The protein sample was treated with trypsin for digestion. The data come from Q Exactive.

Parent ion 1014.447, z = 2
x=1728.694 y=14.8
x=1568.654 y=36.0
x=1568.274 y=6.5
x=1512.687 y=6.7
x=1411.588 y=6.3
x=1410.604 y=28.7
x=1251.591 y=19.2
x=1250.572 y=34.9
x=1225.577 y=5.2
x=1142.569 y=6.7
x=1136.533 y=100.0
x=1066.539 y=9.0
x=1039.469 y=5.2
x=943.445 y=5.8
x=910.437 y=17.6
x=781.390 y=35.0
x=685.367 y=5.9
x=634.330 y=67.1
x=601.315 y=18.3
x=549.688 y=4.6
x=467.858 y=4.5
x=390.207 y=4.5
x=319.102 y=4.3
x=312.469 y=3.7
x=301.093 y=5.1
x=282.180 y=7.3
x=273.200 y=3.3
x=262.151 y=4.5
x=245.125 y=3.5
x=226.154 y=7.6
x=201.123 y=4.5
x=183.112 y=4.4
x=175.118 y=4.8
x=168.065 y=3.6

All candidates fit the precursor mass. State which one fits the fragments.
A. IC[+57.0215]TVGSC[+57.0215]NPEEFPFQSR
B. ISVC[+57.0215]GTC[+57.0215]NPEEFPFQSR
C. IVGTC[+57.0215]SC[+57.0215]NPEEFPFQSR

It is B, ISVC[+57.0215]GTC[+57.0215]NPEEFPFQSR.

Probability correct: 99%
Explained peaks:
- 1136.533: y9
- 634.330: y5
- 1568.654: y13
- 781.390: y6
- 1250.572: y10
- 1410.604: y11
- 910.437: y7
- 1728.694: y14
- 282.180: b3-H2O
- 1039.469: y8
- 301.093: C[+57.0215]GT-H2O internal
- 175.118: y1
- 201.123: b2
- 390.207: y3
- 262.151: y2
- 183.112: b2-H2O
- 319.102: C[+57.0215]GT internal
- 245.125: y2-NH3